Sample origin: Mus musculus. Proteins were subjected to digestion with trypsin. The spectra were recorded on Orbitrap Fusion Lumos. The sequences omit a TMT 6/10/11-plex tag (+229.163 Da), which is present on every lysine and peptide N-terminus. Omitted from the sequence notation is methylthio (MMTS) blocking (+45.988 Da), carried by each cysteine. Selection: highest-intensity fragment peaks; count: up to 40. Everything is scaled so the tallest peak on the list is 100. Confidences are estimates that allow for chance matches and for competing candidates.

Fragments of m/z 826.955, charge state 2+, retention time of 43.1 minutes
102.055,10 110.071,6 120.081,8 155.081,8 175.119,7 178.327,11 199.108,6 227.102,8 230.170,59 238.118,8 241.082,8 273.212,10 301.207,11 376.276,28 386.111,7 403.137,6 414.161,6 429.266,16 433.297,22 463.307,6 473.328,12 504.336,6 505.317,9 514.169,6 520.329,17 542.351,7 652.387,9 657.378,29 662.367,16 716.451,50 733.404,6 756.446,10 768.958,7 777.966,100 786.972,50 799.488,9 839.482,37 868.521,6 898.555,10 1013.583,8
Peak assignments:
y1 +K	376.276
y2 +S	463.307
y3 +G	520.329
y5 +PV	716.451
b1 +A	301.207
b2 +Q	429.266
b3 +I	542.351
b4 +D	657.378
b5 +V	756.446
y6-H3PO4	799.488
y7-H3PO4	898.555
y8-H3PO4	1013.583
b6-H3PO4	839.482
a1	273.212
prec-H3PO4^2	777.966
tag ion	230.170
Interpretation: AQIDVT(ph)PVGSK
How sure: 99%
Other contenders: none found
Elemental formula: C64[13C]8H124N15[15N]2O24P
Cleavages seen: 9 of 10
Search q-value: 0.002
Neutral mass: 1651.895 Da